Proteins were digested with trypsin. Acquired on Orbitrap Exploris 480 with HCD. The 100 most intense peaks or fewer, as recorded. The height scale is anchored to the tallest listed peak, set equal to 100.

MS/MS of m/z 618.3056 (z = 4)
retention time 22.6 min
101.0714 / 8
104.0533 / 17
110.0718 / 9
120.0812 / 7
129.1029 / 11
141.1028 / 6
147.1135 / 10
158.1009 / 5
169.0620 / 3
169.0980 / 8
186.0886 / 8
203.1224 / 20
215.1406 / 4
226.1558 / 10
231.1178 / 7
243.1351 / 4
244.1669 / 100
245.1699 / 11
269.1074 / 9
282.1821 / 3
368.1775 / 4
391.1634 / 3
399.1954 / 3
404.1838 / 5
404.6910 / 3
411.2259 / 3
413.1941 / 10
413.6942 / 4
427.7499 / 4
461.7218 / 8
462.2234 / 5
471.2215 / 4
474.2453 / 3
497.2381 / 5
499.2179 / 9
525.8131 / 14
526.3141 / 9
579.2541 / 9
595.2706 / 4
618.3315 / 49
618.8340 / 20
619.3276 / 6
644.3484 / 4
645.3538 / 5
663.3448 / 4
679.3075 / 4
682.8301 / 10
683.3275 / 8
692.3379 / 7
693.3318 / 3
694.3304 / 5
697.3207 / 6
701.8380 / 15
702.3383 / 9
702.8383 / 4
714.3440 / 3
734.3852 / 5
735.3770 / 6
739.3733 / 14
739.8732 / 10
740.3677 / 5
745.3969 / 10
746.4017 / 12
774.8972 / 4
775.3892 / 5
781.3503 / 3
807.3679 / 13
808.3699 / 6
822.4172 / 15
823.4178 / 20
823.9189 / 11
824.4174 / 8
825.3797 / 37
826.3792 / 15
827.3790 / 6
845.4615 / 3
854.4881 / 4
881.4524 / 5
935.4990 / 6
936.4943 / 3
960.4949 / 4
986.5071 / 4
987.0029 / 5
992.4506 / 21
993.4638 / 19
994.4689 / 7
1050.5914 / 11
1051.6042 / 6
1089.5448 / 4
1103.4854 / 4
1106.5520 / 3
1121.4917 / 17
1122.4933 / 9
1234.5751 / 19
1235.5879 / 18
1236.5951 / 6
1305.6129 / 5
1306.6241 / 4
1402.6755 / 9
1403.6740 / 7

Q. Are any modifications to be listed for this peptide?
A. No, none.

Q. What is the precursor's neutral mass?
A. 2469.193 Da. Working: subtract the proton mass 1.00728 from the m/z, then multiply by 4.

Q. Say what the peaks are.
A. immonium Q at 101.0714, immonium M at 104.0533, immonium H at 110.0718, y1-H2O at 129.1029, int. PA-CO at 141.1028, y1 at 147.1135, int. PA at 169.0980, int. GQ at 186.0886, a2 at 203.1224, int. LE-CO at 215.1406, y2-H2O at 226.1558, b2 at 231.1178, int. LE at 243.1351, y2 at 244.1669, y2 iso1 at 245.1699, int. MH at 269.1074, int. PAL at 282.1821, int. VMH at 368.1775, b7-H2O++ at 404.1838, int. PALE at 411.2259, b7++ at 413.1941, b7++ iso1 at 413.6942, b8++ at 461.7218, b8++ iso1 at 462.2234, a4 at 471.2215, b9++ at 497.2381, b4 at 499.2179, b6-H2O at 679.3075, y12++ at 682.8301, y12++ iso1 at 683.3275, b6 at 697.3207, b13-H2O++ at 701.8380, b13-H2O++ iso1 at 702.3383, b13-H2O++ iso2 at 702.8383, y6 at 735.3770, y13++ at 739.3733, y13++ iso1 at 739.8732, y14++ at 774.8972, b7-H2O at 807.3679, b7-H2O iso1 at 808.3699, y7 at 822.4172, y15++ at 823.4178, y15++ iso1 at 823.9189, y15++ iso2 at 824.4174, b7 at 825.3797, b7 iso1 at 826.3792, b7 iso2 at 827.3790, y8 at 935.4990, y8 iso1 at 936.4943, y18++ at 986.5071, y18++ iso1 at 987.0029, b10 at 1106.5520, b13-H2O at 1402.6755, b13-H2O iso1 at 1403.6740

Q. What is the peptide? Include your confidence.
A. MVMHPTQPALEGQDISGYRDPK
Certainty: 99%
Looks chimeric with: AGFDVTAVQNGR [z=2] - b4 at 391.1634, y4 at 474.2453, y6 at 644.3484, y7 at 745.3969